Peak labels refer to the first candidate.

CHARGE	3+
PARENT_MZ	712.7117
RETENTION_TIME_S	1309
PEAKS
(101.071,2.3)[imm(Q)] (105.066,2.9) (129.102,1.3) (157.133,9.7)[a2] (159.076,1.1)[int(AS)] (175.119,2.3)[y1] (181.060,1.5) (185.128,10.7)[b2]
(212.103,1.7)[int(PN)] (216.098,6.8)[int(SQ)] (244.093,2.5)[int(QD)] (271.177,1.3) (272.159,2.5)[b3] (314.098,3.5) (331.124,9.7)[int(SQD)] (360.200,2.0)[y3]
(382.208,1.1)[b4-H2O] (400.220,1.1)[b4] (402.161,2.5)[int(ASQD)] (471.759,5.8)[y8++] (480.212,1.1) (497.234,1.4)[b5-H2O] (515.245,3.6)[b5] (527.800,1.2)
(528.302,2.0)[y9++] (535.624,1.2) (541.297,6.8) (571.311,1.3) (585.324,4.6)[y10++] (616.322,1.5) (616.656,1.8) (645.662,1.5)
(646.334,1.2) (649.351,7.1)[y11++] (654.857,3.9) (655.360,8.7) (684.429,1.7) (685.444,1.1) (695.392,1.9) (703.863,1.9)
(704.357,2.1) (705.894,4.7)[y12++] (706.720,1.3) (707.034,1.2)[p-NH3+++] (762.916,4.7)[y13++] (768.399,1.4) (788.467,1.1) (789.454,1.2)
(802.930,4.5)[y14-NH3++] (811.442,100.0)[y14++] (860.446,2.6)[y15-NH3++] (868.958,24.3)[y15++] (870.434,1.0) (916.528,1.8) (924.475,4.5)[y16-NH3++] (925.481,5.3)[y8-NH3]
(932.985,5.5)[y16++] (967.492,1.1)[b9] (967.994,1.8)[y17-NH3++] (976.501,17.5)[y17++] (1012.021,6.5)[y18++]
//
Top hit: LASQDPNLQNIPVRTEQGR, probability 99%
Mods: none
Calculated monoisotopic mass: 2135.1083 Da
Precursor mass error: +2.3 ppm
Backbone bonds with an ion: 13 of 18
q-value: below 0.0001
Source protein: DNA polymerase I (polA, B2UNN5)
Taxon: Akkermansia muciniphila
Precursor neutral mass: 2135.113 Da
Order not fixed by the main ion series: P12-E16, Q17-G18

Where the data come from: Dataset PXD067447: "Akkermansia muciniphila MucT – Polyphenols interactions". Organism(s): Akkermansia muciniphila ATCC BAA-835. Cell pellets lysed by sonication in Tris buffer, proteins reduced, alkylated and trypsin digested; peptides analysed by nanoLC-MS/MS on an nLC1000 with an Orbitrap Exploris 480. Conditions of this sample: strain: MucT (ATCC BAA-835); material: cells; medium: basal medium; treatment: vehicle control; time: 12 h. The proteins had been digested by trypsin. Instrument: Orbitrap Exploris 480, HCD.